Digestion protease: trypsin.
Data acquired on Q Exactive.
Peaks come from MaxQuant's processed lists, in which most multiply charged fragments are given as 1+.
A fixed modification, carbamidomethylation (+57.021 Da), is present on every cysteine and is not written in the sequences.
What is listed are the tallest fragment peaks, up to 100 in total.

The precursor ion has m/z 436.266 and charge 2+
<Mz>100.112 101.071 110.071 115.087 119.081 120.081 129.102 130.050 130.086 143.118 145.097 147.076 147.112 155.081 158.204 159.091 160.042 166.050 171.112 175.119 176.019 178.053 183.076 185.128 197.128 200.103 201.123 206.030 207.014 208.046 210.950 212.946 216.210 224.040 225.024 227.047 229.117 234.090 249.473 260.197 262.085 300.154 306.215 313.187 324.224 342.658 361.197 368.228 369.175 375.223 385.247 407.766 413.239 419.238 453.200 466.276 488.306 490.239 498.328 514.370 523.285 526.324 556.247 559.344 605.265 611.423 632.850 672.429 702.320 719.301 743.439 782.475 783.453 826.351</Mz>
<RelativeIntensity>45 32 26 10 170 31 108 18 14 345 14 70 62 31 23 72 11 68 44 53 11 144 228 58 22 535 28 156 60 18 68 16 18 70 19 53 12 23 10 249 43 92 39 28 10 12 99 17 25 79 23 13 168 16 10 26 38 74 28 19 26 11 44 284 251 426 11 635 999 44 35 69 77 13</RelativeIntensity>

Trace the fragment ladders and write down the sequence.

Precursor m/z 436.266, charge 2+, neutral mass 870.517 Da.

The y series goes from the C-terminus, and its starting value is water plus a proton (19.018):
y1 147.112: +128.094 = K
y2 260.197: +113.085 = L/I
y3 375.223: +115.026 = D
y4 488.306: +113.083 = L/I
y5 559.344: +71.038 = A
y6 672.429: +113.085 = L/I
Delta mass, final y ion to intact peptide (MH+): 199.10 = tentatively A + Q, order unknown

From a start of one proton (1.007), the b ions read from the N-terminal end:
b2 200.103: +199.096 = tentatively A + Q, order unknown
b3 313.187: +113.084 = L/I

Result: (199.096 Da)LALDLK, incomplete where a mass is shown. L is written for L/I.

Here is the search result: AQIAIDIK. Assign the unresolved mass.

Gap 199.096 -> AQ (199.096)
Calculated mass 870.517 Da; observed 870.517 Da.

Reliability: very strong
Peaks accounted for:
Imm-Q 101.071
y_1-18 129.102
y_1-17 130.086
y_1 147.112
b_2-17 183.076
b_2 200.103
y_2 260.197
int(AID) 300.154
b_3 313.187
y_3 375.223
int(IAID) 413.239
y_4 488.306
y_5 559.344
y_6 672.429
y_7-18 782.475
y_7-17 783.453